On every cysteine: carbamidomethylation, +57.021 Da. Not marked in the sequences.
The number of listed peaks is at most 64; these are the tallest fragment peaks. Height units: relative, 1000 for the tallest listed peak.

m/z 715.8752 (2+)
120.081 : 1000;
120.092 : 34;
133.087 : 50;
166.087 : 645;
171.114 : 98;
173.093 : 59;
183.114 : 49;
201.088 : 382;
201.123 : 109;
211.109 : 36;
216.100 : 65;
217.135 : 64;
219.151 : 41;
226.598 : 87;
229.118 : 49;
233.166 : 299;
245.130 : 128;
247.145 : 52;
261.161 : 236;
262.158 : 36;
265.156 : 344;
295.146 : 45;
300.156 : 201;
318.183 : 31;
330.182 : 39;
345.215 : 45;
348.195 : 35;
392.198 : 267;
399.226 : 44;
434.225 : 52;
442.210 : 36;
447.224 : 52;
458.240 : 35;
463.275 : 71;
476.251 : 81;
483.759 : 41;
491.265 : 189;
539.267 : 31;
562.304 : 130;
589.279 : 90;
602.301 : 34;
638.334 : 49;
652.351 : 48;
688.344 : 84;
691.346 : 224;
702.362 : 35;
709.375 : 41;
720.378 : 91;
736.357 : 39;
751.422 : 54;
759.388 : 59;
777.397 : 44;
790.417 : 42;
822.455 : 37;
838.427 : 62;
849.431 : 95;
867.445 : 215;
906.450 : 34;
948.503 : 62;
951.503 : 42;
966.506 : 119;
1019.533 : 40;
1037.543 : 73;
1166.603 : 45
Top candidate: FLSQPFFVAEVF 99%
Formula: C73H99N13O17
Theoretical neutral mass: 1429.7282 Da
Bonds covered: 9 of 11
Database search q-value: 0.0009
Protein match: ATP synthase subunit beta, chloroplastic (atpB, P19366)
Position in protein: 430-441
Organism: Arabidopsis thaliana
Neutral mass: 1429.736 Da
Peptide ends: one end was not made by the enzyme
Fragment matches: 166.087 is y1+ | 265.156 is y2+ | 261.161 is b2+ | 348.195 is b3+ | 476.251 is b4+ | 720.378 is b6+ | 867.445 is b7+ | 966.506 is b8+ | 1037.543 is b9+ | 1166.603 is b10+ | 247.145 is y2-H2O+ | 447.224 is y4-H2O+ | 330.182 is b3-H2O+ | 458.240 is b4-H2O+ | 702.362 is b6-H2O+ | 849.431 is b7-H2O+ | 948.503 is b8-H2O+ | 1019.533 is b9-H2O+ | 233.166 is a2+ | 171.114 is int. VA | 173.093 is int. AE-CO | 183.114 is int. LS-H2O | 201.088 is int. AE | 201.123 is int. LS | 211.109 is int. EV-H2O | 216.100 is int. SQ | 217.135 is int. PF-CO | 229.118 is int. EV | 245.130 is int. PF | 295.146 is int. FF | 300.156 is int. VAE | 318.183 is int. FVA | 392.198 is int. PFF | 399.226 is int. VAEV | 491.265 is int. PFFV | 562.304 is int. PFFVA | 691.346 is int. PFFVAE | 120.081 is F immonium

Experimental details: Taxonomy: Arabidopsis thaliana. The sample: strain: Col-0; genotype: wild type; treatment: 15N metabolic labelling. Digest: trypsin. Acquisition: HCD on Orbitrap Exploris 240.